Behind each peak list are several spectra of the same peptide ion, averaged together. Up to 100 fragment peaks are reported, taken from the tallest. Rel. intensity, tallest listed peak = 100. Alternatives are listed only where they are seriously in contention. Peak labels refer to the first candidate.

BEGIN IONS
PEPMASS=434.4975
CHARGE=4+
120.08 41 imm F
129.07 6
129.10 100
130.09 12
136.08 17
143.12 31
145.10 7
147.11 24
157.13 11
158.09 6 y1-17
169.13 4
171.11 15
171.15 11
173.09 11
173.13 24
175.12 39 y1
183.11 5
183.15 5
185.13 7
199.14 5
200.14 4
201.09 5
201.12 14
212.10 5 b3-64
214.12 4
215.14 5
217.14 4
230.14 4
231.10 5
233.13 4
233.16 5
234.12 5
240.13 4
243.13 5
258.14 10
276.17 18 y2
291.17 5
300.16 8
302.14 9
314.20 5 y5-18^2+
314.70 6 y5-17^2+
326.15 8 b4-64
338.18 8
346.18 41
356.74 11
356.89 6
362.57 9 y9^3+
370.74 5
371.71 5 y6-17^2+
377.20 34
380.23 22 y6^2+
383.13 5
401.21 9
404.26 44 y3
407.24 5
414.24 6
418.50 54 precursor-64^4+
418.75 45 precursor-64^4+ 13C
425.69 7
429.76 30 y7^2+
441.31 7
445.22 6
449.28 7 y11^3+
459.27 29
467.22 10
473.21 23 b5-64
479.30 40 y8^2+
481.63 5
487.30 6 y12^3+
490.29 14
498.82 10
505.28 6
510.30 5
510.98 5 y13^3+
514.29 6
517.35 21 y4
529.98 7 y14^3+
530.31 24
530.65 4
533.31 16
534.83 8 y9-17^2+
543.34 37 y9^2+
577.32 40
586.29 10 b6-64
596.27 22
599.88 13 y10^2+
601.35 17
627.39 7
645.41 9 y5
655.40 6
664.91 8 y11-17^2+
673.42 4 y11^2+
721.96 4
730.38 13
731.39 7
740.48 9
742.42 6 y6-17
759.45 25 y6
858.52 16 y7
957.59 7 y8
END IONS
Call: M[Oxidation]GANFLKVVNQIKTR (0.99)
Molecular formula: C76H131N23O21S; Explained intensity: 42%; Protein match: Elongation factor G (fusA, P0A6M8); Protein's organism: Escherichia coli; Stretches of unproven order: none

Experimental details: The sample analysed here came from Escherichia coli. Fragmented using HCD.